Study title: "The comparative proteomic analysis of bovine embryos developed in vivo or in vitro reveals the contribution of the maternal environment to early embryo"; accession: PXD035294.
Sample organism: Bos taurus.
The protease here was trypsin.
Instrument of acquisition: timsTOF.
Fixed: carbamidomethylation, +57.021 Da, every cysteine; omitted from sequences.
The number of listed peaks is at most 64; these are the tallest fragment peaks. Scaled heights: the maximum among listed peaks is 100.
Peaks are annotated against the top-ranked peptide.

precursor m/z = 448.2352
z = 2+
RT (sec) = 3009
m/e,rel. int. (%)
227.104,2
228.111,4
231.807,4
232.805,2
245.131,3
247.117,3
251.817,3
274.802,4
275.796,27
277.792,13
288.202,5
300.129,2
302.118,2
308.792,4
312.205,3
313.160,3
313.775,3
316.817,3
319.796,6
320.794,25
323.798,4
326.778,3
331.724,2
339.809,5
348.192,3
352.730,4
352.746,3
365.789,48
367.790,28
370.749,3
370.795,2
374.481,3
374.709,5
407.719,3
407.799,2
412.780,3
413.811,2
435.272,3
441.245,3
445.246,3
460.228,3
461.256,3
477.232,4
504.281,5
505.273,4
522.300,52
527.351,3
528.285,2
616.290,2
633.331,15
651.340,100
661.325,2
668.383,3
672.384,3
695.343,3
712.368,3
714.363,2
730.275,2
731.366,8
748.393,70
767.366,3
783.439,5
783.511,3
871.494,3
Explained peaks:
288.202: y2 +LR
435.272: y3 +F
522.300: y4 +S
651.340: y5 +E
748.393: y6 +P
374.709: y6^2
245.131: b2 +FP
505.273: y4-NH3
633.331: y5-H2O
731.366: y6-NH3
227.104: PE internal
348.192: SFL internal
477.232: ESFL internal
Sequence: FPESFLR
Confidence: 0.99
Mods: none
Chemical formula: C43H62N10O11
Calculated monoisotopic mass: 894.4600 Da
Precursor mass error: -4.6 ppm
Share of listed intensity explained: 49%
Bonds covered: 5 of 6
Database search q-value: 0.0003
Protein: Transducin-like enhancer protein 6 (TLE6, A0AAA9ST08)
Position in protein: 355-361
Protein's organism: Bos taurus
Observed mass: 894.456 Da